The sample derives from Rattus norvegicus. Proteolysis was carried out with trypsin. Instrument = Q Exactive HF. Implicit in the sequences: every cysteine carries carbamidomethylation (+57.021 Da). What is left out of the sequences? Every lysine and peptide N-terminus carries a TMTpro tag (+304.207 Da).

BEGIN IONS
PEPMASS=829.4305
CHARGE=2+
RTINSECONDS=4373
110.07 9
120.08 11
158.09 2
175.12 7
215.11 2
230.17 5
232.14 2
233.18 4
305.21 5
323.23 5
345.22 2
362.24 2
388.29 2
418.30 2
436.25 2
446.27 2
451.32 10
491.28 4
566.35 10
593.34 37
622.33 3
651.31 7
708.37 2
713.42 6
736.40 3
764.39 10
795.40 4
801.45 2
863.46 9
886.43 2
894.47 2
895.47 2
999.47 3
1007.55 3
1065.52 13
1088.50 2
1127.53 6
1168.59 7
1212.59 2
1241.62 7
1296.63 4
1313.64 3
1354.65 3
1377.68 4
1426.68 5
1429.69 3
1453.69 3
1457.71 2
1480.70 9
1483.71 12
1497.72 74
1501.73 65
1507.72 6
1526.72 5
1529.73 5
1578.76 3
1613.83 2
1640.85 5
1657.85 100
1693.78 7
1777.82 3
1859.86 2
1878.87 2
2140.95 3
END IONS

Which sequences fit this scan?
GECIVSDFTIGR (99%)

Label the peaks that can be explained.
175.12 y(1)+; 232.14 y(2)+; 345.22 y(3)+; 446.27 y(4)+; 593.34 y(5)+; 708.37 y(6)+; 795.40 y(7)+; 894.47 y(8)+; 1007.55 y(9)+; 1296.63 y(11)+; 362.24 b(1)+; 491.28 b(2)+; 651.31 b(3)+; 764.39 b(4)+; 863.46 b(5)+; 1065.52 b(7)+; 1212.59 b(8)+; 1313.64 b(9)+; 158.09 y(1)-NH3+; 215.11 y(2)-NH3+; 736.40 a(4)+; 1657.85 p+; 120.08 imm. F; 305.21 tag ion

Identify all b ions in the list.
b1, b2, b3, b4, b5, b7, b8 and b9.

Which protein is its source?
Nuclear pore complex protein Nup98-Nup96 (Nup98, P49793), residues 758 to 769.

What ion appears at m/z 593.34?
m/z: 593.34 | Ion: y(5)+ | Description: the last 5 residues (FTIGR), charge 1+

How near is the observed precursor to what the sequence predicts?
A theoretical m/z of 829.4306 puts the error at -0.1 ppm.